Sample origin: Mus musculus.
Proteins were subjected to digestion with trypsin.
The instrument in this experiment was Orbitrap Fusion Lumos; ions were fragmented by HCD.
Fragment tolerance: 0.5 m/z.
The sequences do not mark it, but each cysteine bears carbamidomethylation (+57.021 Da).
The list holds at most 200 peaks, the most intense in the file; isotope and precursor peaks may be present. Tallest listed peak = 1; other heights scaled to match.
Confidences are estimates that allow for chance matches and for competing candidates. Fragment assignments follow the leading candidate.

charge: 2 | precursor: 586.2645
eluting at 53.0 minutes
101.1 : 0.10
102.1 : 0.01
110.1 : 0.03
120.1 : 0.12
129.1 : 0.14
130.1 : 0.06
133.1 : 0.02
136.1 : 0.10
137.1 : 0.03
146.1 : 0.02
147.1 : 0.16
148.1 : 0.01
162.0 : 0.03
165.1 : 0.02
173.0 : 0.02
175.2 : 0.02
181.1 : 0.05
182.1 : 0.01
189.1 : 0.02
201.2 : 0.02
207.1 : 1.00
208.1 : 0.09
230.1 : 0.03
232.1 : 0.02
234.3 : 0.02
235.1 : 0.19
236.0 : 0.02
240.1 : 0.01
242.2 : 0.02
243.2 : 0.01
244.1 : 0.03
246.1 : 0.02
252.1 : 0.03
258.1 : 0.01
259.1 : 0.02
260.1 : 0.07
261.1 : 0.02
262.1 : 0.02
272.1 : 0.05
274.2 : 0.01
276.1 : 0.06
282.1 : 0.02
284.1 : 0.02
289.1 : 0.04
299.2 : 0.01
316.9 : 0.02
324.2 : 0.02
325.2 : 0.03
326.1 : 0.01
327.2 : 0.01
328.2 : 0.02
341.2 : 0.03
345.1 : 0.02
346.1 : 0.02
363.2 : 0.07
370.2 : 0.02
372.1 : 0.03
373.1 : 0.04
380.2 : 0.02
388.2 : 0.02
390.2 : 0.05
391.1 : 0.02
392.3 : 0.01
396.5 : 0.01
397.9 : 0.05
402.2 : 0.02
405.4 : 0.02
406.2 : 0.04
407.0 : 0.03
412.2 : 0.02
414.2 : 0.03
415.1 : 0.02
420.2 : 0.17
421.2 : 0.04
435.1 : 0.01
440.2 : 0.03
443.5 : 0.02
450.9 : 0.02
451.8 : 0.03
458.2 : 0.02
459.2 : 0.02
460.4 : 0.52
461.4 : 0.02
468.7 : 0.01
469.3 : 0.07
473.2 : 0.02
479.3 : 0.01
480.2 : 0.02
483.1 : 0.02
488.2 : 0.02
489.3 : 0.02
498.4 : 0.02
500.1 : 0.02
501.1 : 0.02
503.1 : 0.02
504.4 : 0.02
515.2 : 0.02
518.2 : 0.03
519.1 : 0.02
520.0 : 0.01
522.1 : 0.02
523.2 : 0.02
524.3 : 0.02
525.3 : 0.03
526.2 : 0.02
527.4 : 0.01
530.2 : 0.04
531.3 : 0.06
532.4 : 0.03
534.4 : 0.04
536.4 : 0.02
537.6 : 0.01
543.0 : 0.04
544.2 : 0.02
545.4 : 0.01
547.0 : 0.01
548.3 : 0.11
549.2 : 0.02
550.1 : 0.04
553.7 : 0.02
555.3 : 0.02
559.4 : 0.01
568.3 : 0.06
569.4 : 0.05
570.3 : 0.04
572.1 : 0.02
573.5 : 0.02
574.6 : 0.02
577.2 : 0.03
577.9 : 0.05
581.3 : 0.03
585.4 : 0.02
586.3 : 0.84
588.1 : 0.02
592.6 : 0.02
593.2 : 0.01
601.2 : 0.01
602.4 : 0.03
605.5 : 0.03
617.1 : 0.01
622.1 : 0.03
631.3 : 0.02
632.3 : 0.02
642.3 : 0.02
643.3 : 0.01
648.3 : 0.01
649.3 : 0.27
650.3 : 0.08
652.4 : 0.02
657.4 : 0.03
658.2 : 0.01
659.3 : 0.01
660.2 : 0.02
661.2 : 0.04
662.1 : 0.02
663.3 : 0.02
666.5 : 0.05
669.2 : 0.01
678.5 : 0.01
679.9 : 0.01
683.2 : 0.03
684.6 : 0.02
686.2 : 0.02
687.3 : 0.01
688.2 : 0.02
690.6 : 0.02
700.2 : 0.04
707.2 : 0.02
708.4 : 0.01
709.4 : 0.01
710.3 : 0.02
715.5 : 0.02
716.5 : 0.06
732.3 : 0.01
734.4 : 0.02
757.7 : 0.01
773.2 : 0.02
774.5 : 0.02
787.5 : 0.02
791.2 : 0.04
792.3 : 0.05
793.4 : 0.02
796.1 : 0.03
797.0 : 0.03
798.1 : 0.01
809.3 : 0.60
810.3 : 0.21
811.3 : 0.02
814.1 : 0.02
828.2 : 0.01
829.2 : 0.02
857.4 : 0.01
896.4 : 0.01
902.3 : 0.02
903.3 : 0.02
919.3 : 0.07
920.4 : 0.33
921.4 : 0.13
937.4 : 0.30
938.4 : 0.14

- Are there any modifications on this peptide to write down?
  No, none to report.

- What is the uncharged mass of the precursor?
  A neutral mass of 1170.514 Da follows from (m/z − 1.00728) × 2.

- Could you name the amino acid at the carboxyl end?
  Lysine (K).

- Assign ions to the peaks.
  y1 at 147.1, y2 at 260.1, y3 at 420.2, y4 at 548.3, y5 at 649.3, y6 at 809.3, y7 at 937.4, b2 at 235.1, b3 at 363.2, y1-H2O at 129.1, y4-NH3 at 531.3, y5-NH3 at 632.3, y6-NH3 at 792.3, y7-NH3 at 920.4, y7-H2O++ at 460.4, b3-H2O at 345.1, a2 at 207.1, immonium F at 120.1, y3 isotope at 421.2, y4 isotope at 549.2, y5 isotope at 650.3, y6-NH3 isotope at 793.4, y6 isotope at 810.3, y7-NH3 isotope at 921.4, y7 isotope at 938.4

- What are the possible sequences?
    SFQCTQCLK [99%]

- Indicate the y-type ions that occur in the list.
  y1, y2, y3, y4, y5, y6 and y7.